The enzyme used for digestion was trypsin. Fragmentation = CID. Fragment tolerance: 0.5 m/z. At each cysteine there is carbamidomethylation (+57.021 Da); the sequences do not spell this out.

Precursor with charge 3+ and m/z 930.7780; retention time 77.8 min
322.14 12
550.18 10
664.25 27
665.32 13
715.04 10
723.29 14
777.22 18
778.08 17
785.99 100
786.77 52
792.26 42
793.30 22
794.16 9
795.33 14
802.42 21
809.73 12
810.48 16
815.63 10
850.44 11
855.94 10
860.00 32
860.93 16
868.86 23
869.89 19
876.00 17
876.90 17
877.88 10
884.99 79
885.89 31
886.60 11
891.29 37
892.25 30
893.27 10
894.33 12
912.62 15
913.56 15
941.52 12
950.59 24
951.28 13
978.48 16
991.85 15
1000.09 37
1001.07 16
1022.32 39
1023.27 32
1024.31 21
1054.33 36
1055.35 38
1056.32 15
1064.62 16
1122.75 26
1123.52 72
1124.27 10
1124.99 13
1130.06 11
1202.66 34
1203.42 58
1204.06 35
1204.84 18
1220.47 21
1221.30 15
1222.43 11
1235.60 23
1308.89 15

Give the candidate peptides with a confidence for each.
FSQMFHLMPTPQGSFYVQNDIFR
Certainty: high

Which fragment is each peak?
y13++ (785.99), y15++ (884.99), b10-NH3 (1203.42), y6 (792.26), b8 (1022.32), b7 or y7 (891.29), b17++ (1000.09), y8 (1054.33), b15-H2O++ (860.00), b8 isotope (1023.27), y5 (664.25), y16++ or b16++ (950.59), b15++ (868.86), y6 isotope (793.30), b10 (1220.47), b10 isotope (1221.30), b12++ (723.29), b14++ (795.33), y5 isotope (665.32), y2 (322.14), b16-H2O++ or y16-H2O++ (941.52), y4 (550.18)

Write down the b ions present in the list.
b8, b10, b12, b14, b15 and b17.

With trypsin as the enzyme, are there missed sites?
None present.

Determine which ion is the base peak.
The peak at m/z 785.99 is assigned to y13++, which represents the last 13 residues (PQGSFYVQNDIFR), charge 2+.